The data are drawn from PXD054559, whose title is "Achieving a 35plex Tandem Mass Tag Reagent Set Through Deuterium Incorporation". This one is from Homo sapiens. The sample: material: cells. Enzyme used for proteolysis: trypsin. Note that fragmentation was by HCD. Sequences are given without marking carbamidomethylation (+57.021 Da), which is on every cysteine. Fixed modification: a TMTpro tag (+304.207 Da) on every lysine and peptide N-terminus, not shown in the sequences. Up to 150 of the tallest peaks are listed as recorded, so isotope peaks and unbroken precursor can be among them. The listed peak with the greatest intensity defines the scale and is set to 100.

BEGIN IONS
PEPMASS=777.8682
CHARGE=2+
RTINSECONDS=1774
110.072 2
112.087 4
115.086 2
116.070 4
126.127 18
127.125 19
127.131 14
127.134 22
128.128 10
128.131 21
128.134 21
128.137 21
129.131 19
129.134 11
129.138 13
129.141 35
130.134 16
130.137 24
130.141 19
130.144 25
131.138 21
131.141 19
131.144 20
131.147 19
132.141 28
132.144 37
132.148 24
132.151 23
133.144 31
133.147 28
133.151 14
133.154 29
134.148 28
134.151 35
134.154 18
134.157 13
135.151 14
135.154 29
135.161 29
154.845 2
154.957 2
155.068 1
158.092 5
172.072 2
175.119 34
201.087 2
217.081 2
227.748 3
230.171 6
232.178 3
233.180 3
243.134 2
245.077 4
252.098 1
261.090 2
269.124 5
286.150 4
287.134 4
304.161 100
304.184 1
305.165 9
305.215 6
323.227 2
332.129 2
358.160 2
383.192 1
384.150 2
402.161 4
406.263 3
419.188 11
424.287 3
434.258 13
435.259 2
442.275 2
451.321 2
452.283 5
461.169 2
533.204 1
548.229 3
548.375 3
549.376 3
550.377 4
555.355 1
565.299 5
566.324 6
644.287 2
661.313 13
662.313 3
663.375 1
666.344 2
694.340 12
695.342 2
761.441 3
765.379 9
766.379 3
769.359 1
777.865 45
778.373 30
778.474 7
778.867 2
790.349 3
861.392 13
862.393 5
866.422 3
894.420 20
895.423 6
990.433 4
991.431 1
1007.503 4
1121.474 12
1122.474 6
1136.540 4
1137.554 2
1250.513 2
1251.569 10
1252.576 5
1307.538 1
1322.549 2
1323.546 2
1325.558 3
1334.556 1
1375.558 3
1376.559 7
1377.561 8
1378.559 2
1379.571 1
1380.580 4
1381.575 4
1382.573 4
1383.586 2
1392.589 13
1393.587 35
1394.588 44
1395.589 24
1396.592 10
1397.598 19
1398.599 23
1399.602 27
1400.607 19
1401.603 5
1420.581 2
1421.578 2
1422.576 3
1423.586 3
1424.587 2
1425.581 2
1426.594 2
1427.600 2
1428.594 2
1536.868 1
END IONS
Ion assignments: imm R-NH3 112.09; tag reporter 126.13; tag reporter 127.13; tag reporter 127.13; tag reporter 127.13; tag reporter 128.13; tag reporter 128.13; tag reporter 128.13; tag reporter 128.14; tag reporter 129.13; tag reporter 129.13; tag reporter 129.14; tag reporter 129.14; tag reporter 130.13; tag reporter 130.14; tag reporter 130.14; tag reporter 130.14; tag reporter 131.14; tag reporter 131.14; tag reporter 131.14; tag reporter 131.15; tag reporter 132.14; tag reporter 132.14; tag reporter 132.15; tag reporter 132.15; tag reporter 133.14; tag reporter 133.15; tag reporter 133.15; tag reporter 133.15; tag reporter 134.15; tag reporter 134.15; tag reporter 134.15; tag reporter 134.16; tag reporter 135.15; tag reporter 135.15; tag reporter 135.16; y1-NH3 158.09; y1 175.12; int EA 201.09; int ED-CO 217.08; int EL 243.13; int ED 245.08; int ME 261.09; y2-H2O 286.15; y2-NH3 287.13; y2 304.16; y2 13C 305.17; intact tag 305.22; int MEA 332.13; int LED 358.16; y3-NH3 402.16; a1 406.26; y3 419.19; b1 434.26; b1 13C 435.26; int MEAE 461.17; y4 548.23; b2 565.30; y5-NH3 644.29; y5 661.31; y5 13C 662.31; a3 666.34; b3 694.34; b3 13C 695.34; b4 765.38; b4 13C 766.38; prec-NH3^2+ 769.36; prec^2+ 777.87; prec^2+ 13C 778.37; y6 790.35; y7 861.39; y7 13C 862.39; a5 866.42; b5 894.42; b5 13C 895.42; y8 990.43; y8 13C 991.43; b6 1007.50; y9 1121.47; y9 13C 1122.47; b7 1136.54; b8 1251.57; b8 13C 1252.58
Best hit: EMEAELEDER (very strong)
Modified residues: only the fixed ones
Formula: C57[13C]7H104N14[15N]2O26S
Share of listed intensity explained: 76%
Bonds covered: 9 of 9
Source protein: Myosin-9 (MYH9, P35579)
Protein's organism: Homo sapiens